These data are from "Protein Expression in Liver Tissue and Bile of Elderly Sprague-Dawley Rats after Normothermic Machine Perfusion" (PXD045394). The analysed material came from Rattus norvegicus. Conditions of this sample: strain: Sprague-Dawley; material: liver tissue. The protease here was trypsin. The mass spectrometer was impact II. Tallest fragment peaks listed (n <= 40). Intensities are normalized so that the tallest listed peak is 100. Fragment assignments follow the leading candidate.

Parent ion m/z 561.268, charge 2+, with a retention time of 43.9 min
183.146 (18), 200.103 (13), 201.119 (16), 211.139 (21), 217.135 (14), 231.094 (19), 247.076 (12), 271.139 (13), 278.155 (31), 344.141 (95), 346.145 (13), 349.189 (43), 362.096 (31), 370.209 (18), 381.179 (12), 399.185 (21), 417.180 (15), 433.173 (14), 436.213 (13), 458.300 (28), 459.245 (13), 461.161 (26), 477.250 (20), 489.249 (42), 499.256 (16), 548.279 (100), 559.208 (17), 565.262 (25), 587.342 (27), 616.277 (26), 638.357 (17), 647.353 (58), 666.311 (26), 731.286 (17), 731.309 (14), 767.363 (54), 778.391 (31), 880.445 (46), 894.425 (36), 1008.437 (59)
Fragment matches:
278.155  y2 +MK
349.189  y3 +A
477.250  y4 +Q
548.279  y5 +A
647.353  y6 +V
778.391  y7 +M
1008.437  y9 +DD
344.141  b3 +IDD
381.179  y7-NH3++
201.119  a2
271.139  int. AQA
370.209  int. VAQA
417.180  int. DMVA
Putative peptide: IDDMVAQAMK, 99%
PTMs: none; Elemental formula: C46H80N12O16S2; Share of listed intensity explained: 45%; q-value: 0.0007; Measured neutral mass: 1120.521 Da; Order taken from the database: M9-K10